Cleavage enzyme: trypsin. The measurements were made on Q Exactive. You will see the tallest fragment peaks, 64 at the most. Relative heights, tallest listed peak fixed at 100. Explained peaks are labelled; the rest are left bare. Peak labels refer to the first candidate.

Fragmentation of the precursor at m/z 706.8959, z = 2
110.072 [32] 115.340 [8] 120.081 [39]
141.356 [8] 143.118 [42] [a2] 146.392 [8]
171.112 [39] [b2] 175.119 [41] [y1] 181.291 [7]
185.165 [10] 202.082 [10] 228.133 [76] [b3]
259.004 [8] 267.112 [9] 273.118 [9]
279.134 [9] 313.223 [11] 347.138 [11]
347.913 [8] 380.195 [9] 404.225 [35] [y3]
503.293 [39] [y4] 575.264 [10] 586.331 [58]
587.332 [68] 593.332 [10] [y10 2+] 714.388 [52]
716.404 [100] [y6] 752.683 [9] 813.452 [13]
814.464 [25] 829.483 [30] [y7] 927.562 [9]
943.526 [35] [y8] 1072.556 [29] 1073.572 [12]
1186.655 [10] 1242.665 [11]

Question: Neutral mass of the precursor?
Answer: Computed: 1411.777 Da. Method: (m/z − 1.00728) × 2.

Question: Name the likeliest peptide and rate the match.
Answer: GLGLENINVVTQR, 0.99

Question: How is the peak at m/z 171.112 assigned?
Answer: For m/z 171.112, the assignment is b2: the first 2 residues (GL), charge 1+.

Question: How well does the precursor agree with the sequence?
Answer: The calculated value is m/z 706.8964, and the resulting error is -0.8 ppm.